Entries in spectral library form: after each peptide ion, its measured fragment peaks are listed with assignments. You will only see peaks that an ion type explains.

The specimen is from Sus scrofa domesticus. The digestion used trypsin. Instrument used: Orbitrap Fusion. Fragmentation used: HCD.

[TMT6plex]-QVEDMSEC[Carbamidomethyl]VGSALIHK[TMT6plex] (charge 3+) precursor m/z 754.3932
110.071/176 (immonium H)
133.043/110 (immonium C(cam))
230.170/999 (intact tag)
257.171/156 (y2²⁺)
358.228/97 (b1)
376.275/661 (y1)
457.296/61 (b2)
513.334/417 (y2)
586.339/58 (b3)
626.417/162 (y3)
701.366/265 (b4)
739.501/71 (y4)
832.406/155 (b5)
901.426/58 (b6-H2O)
919.440/93 (b6)
954.590/96 (y7)
1048.479/152 (b7)
Assignment confidence: 0.99

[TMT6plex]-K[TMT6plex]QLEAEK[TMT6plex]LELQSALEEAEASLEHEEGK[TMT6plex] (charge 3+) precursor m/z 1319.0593
110.071/94 (immonium H)
230.170/999 (intact tag)
376.275/384 (y1)
433.297/448 (y2)
562.338/336 (y3)
587.428/286 (b1)
673.370/100 (y4-H2O)
691.381/269 (y4)
757.978/183 (b7²⁺)
814.518/198 (b8²⁺)
828.440/364 (y5)
879.040/480 (b9²⁺)
935.586/260 (b10²⁺)
957.483/100 (y6)
999.612/295 (b11²⁺)
1043.129/206 (b12²⁺)
1070.140/114 (b13-NH3²⁺)
1078.644/148 (b13²⁺)
1079.147/217 (b13²⁺ M+1)
1199.710/221 (b15²⁺)
1313.390/140 (precursor-NH3³⁺)
1357.674/122 (y10)
Assignment confidence: 0.99

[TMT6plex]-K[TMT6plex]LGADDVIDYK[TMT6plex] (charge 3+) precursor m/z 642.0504
136.075/69 (immonium Y)
229.117/57 (internal-ID)
230.170/607 (intact tag)
294.217/71 (b1²⁺)
376.275/250 (y1)
379.269/60 (b3²⁺)
414.788/52 (b4²⁺)
472.302/294 (b5²⁺)
529.815/999 (b6²⁺)
539.339/323 (y2)
570.344/482 (b7-H2O²⁺)
579.349/192 (b7²⁺)
587.426/51 (b1)
635.893/60 (b8²⁺)
636.359/127 (y3-H2O)
654.365/222 (y3)
693.404/180 (b9²⁺)
767.448/135 (y4)
848.504/88 (y5-H2O)
866.516/81 (y5)
943.593/54 (b5)
981.540/52 (y6)
1058.620/111 (b6)
Assignment confidence: 0.99

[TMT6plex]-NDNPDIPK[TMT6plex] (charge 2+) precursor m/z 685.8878
230.170/649 (intact tag)
316.217/38 (a1)
344.212/148 (b1)
376.275/200 (y1)
459.239/556 (b2)
473.328/999 (y2)
545.285/42 (a3)
556.256/52 (b3-NH3)
573.282/349 (b3)
586.411/348 (y3)
670.337/49 (b4)
676.880/54 (precursor-H2O²⁺)
677.375/186 (precursor-NH3²⁺)
701.437/30 (y4)
768.337/72 (b5-NH3)
780.476/24 (y5-H2O)
785.361/780 (b5)
798.491/218 (y5)
870.448/59 (a6)
895.511/35 (y6-NH3)
898.444/303 (b6)
912.531/109 (y6)
1027.558/29 (y7)
Assignment confidence: 0.99

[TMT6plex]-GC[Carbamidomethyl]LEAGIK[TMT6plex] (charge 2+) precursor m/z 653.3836
102.055/53 (immonium E)
230.170/999 (intact tag)
287.191/50 (b1)
376.275/492 (y1)
447.221/62 (b2)
532.309/56 (a3)
546.381/62 (y3)
560.309/43 (b3)
617.418/85 (y4)
689.349/126 (b4)
732.392/57 (a5)
746.460/65 (y5)
760.387/69 (b5)
817.408/76 (b6)
930.493/61 (b7)
Assignment confidence: 0.99